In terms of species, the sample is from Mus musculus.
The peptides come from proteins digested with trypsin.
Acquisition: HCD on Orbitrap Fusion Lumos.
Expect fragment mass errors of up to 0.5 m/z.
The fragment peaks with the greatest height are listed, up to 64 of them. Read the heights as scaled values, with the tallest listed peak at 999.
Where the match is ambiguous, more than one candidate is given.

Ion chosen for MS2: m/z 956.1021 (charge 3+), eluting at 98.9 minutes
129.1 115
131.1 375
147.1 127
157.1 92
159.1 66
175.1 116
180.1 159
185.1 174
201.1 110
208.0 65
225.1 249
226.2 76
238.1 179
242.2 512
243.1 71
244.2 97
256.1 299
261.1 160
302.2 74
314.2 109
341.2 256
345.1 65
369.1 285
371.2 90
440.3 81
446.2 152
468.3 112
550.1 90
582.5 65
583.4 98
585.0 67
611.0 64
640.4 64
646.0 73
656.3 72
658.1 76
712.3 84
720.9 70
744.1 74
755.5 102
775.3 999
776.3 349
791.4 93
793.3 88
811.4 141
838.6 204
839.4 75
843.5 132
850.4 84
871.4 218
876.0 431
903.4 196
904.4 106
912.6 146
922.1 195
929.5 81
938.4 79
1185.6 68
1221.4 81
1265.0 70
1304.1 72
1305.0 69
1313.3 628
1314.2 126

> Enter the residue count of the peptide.
26 residues in total.

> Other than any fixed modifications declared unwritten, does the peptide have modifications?
Yes, the peptide is modified: carbamidomethylation on C12, carbamidomethylation on C15 and carbamidomethylation on C24.

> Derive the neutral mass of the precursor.
2865.284 Da, calculated as (m/z − 1.00728) × 3.

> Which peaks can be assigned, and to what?
175.1: y1+; 550.1: y4+; 775.3: y7+; 903.4: y8+; 640.4: y11++; 791.4: y14++; 871.4: y15++; 922.1: y16++; 1185.6: y21++; 1221.4: y22++; 1265.0: y23++; 1313.3: y24++; 876.0: y24+++; 242.2: b2+; 157.1: y1-H2O+; 446.2: y3-NH3+; 1304.1: y24-H2O++; 225.1: b2-NH3+; 776.3: y7+ isotope; 904.4: y8+ isotope

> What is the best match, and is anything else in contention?
LQPSAIVDEATC[+57.0215]AAC[+57.0215]DFNKPGASC[+57.0215]QR
Confidence in the match: confident, 99%

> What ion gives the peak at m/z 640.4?
The ion y11++ gives the peak at m/z 640.4; it corresponds to the last 11 residues (DFNKPGASCQR), charge 2+.

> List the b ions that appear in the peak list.
b2.

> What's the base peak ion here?
Peak at m/z 775.3, assigned y7+: the last 7 residues (PGASCQR), charge 1+.